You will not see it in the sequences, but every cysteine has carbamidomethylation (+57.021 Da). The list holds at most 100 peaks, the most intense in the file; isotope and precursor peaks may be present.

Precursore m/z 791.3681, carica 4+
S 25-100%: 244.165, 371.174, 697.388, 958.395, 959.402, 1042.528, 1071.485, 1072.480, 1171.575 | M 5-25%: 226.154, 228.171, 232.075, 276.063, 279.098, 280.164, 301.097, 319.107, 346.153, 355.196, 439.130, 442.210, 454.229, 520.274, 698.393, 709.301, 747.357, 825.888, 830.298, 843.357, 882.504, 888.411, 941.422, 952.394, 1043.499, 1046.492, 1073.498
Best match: KLYDYCDIPLCASASSFECGKPQVEPK (confidence 90%)
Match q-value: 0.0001
Explained peaks: b8+ (1071.485), b7+ (958.395), y2+ (244.165), y6+ (697.388), b8+ iso1 (1072.480), b7+ iso1 (959.402), y9+ (1042.528), internal-PLC (371.174), y10+ (1171.575), y8+ (882.504), y6+ iso1 (698.393), y17++ (941.422), y15++ (825.888), y3-H2O+ (355.196), y19++ (1046.492), internal-CD (276.063), internal-PQVE (454.229), b4+ (520.274), internal-CA (232.075), internal-CAS (319.107), b6+ (843.357), internal-CGK (346.153), internal-PLCA (442.210), internal-DYC (439.130), internal-YD (279.098), y2-H2O+ (226.154), internal-CAS-H2O (301.097)

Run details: Digestion enzyme: trypsin. The peptides were measured on Q Exactive Plus.